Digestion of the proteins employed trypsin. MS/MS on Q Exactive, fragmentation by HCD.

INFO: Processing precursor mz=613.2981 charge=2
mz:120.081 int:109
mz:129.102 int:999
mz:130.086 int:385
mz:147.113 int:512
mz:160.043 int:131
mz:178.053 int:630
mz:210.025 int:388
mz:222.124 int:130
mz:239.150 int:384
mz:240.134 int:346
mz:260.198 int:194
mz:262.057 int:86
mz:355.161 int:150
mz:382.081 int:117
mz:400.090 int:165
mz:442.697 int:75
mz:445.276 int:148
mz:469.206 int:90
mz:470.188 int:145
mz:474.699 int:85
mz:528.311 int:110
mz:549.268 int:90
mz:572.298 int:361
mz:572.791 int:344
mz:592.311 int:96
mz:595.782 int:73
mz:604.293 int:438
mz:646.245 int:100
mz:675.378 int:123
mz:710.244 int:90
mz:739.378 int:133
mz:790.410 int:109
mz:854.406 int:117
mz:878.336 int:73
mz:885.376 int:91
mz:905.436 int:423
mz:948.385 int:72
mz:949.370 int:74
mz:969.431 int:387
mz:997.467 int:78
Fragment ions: y1-18 (129.102), y1 (147.113), precursor-18^2 (604.293), y8-64 (905.436), y8 (969.431), y1-17 (130.086), b2-18 (239.150), b2-17 (240.134), y2 (260.198), b3-17 (355.161), y4 (445.276), b4-17 (470.188), y6 (739.378), y6-64 (675.378), y7 (854.406), y5-64 (528.311), immonium F (120.081), y7-64 (790.410), y5 (592.311), y9^2 (549.268), b4-18 (469.206), b8-18^2 (474.699), b8-17 (949.370), b7-17 (878.336), b8-18 (948.385)
Putative peptide: QKDDFM(ox)NAIK
Estimated confidence: very strong, 99%
Mass error: +0.6 ppm; Share of listed intensity explained: 67%; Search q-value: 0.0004; Observed mass: 1224.582 Da